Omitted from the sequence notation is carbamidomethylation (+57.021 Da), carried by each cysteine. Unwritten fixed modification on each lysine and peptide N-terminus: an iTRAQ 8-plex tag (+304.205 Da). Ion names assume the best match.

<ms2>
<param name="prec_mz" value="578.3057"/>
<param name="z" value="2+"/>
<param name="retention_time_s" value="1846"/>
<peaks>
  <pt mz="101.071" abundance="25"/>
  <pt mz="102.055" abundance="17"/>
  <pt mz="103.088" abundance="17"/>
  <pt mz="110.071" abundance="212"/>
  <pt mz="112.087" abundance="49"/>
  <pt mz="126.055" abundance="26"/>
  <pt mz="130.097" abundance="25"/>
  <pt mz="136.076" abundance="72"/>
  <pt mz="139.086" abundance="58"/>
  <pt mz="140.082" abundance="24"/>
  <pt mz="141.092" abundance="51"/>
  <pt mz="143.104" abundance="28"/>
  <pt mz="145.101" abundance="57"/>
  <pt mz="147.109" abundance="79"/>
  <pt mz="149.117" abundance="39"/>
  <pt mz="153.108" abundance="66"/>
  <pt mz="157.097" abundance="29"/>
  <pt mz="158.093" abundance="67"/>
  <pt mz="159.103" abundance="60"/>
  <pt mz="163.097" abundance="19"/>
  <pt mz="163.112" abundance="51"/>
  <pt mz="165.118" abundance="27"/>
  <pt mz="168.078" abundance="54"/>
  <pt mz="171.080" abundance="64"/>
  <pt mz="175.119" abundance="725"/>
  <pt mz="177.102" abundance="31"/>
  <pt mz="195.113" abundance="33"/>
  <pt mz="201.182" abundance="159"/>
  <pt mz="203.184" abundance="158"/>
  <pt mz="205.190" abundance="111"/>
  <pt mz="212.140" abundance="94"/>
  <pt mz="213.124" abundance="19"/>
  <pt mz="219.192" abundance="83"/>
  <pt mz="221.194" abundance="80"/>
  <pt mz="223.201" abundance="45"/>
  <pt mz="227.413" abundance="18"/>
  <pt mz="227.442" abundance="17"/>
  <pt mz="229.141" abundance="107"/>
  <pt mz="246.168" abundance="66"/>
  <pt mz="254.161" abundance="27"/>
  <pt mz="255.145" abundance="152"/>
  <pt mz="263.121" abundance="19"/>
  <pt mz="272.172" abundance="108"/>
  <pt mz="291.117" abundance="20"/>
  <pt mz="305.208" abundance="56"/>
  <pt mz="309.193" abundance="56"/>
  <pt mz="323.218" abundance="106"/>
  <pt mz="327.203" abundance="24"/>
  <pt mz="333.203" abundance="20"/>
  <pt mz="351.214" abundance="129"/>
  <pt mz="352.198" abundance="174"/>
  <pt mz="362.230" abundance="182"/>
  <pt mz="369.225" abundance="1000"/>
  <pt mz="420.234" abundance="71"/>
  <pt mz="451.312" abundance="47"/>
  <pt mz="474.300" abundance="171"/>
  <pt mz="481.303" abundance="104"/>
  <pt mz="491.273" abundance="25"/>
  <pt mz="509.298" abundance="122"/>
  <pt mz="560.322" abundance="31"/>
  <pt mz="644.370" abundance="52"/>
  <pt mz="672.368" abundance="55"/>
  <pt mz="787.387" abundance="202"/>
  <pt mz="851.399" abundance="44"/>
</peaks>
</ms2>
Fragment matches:
y1: 175.119
y2: 272.172
y3: 369.225
b1: 362.230
b2: 509.298
b3: 672.368
b4: 787.387
y1-NH3: 158.093
y2-H2O: 254.161
y2-NH3: 255.145
y3-H2O: 351.214
y3-NH3: 352.198
a2: 481.303
a3: 644.370
int. PP: 195.113
Imm-R-NH3: 112.087
Imm-Y: 136.076
ID: GFYDPPR
Estimated confidence: good, 95%
Modifications: only the fixed ones
Elemental formula: C47[13C]7H78N13[15N]O14
Precursor error: -5.1 ppm
Share of listed intensity explained: 55%
Cleavages seen: 6 of 6
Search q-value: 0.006
Observed mass: 1154.597 Da
Order not shown by the fragments: none

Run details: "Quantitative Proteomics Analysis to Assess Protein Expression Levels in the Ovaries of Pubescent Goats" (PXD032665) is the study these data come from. The specimen is from Capra hircus. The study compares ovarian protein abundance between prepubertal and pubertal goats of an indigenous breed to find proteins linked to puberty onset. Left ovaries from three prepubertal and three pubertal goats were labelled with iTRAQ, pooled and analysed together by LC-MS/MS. Recorded for this sample: strain: Anhui white goat; material: ovary; itraq mix: prepubertal and pubertal ovaries. Digested with trypsin. Instrument: Q Exactive HF.